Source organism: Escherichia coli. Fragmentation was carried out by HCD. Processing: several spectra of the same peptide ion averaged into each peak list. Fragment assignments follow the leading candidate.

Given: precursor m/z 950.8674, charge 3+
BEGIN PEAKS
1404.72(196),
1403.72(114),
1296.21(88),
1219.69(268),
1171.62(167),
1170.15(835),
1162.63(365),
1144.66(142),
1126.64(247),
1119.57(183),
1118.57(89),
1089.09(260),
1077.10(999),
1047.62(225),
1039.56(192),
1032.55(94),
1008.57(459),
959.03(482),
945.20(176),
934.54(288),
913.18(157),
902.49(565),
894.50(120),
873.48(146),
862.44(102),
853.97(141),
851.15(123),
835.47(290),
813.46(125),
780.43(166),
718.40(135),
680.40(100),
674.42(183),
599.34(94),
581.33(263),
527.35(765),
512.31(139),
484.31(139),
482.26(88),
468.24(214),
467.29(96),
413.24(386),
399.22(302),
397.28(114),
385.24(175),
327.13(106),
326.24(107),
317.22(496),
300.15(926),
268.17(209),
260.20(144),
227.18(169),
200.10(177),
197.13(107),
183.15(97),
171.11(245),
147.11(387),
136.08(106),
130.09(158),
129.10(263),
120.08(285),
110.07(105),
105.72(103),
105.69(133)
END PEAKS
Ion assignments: y1 at 147.11 | y2 at 260.20 | y3 at 317.22 | y5 at 527.35 | y6 at 674.42 | y16²⁺ at 902.49 | y17²⁺ at 959.03 | y18²⁺ at 1008.57 | y19²⁺ at 1077.10 | y20²⁺ at 1126.64 | y21²⁺ at 1170.15 | y22²⁺ at 1219.69 | y23³⁺ at 851.15 | y25³⁺ at 913.18 | b2 at 171.11 | b3 at 300.15 | b4 at 413.24 | b5 at 512.31 | b6 at 599.34 | b8 at 835.47 | b9 at 934.54 | b10 at 1047.62 | b16²⁺ at 853.97 | b19²⁺ at 1039.56 | b20²⁺ at 1089.09 | b21²⁺ at 1162.63 | b24²⁺ at 1296.21 | y1-H2O at 129.10 | y1-NH3 at 130.09 | b6-H2O at 581.33 | b7-H2O at 680.40 | a4 at 385.24 | a5 at 484.31 | precursor-NH3³⁺ at 945.20 | PIG internal at 268.17 | GELV internal at 399.22 | H immonium at 110.07 | F immonium at 120.08
Peptide call: IGELVSVHVIPRPHGDLEEVFPIGLK, 99%
Modified residues: none
Calculated mass: 2849.5803 Da